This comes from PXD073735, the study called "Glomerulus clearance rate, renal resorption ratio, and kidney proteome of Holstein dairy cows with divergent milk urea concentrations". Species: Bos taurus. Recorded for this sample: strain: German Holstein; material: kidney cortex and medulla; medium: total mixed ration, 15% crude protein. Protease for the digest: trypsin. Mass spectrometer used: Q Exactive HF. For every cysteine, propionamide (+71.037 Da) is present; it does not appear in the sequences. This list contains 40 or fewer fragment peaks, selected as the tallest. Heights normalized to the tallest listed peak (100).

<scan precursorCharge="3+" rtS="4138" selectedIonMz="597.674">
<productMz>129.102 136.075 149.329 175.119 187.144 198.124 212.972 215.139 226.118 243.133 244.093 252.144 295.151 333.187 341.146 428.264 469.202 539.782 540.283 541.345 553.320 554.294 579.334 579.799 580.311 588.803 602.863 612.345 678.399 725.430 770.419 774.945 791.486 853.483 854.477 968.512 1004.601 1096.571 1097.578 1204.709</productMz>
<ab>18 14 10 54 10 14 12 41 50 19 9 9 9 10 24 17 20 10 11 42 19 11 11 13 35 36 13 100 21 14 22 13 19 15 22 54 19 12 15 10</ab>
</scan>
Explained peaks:
m/z 175.119: y1 +R
m/z 541.345: y5
m/z 678.399: y6 +H
m/z 791.486: y7 +L
m/z 1004.601: y9 +NV
m/z 1204.709: y11 +TV
m/z 602.863: y11 2+
m/z 774.945: y15 2+
m/z 243.133: b2 +LE
m/z 215.139: a2
First choice: LEGTSVTVNVLHPGIVR (0.90)
Formula: C79H135N23O24; Protein: Retinol dehydrogenase 14 (RDH14, Q17QW3); Neutral mass: 1790.000 Da